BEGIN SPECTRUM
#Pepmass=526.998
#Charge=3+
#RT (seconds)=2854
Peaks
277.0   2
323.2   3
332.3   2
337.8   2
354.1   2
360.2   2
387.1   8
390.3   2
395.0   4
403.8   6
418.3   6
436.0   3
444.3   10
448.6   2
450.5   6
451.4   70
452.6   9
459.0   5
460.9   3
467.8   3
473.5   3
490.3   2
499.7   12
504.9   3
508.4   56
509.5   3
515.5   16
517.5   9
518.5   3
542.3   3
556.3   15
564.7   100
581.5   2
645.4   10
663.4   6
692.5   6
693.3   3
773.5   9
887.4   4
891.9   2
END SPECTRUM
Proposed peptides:
* [TMTpro]-LVQQNQLK[TMTpro] (0.99)
Formula: C58[13C]14H125N15[15N]4O19
Matched intensity: 79%
Backbone bonds with an ion: 7 of 7
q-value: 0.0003
From protein: Molybdenum cofactor biosynthesis protein 1 (MOCS1, Q9NZB8)
Species: Homo sapiens
Neutral mass: 1577.972 Da
Residues the ladder does not order: none
Fragment assignments: 387.1 b4++, 390.3 a1, 403.8 y4++, 418.3 b1, 444.3 b5++, 451.4 y1, 467.8 y5++, 499.7 b6-H2O++ or b6-NH3++, 508.4 b6++, 517.5 b2, 518.5 b2 M+1, 556.3 b7-H2O++ or b7-NH3++, 564.7 b7++, 581.5 y7++, 645.4 b3, 692.5 y3, 693.3 y3 M+1, 773.5 b4

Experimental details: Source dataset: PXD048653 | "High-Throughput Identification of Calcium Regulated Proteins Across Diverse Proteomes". Material from Homo sapiens was analysed. Experimental condition: strain: HEK293T; material: cell lysate, soluble fraction after heating; treatment: thermal gradient 42-62 °C (PISA); fraction: 2. Enzyme: trypsin. The measurements used Orbitrap Eclipse as the mass spectrometer and CID for fragmentation. Expect fragment mass errors of up to 0.5 m/z.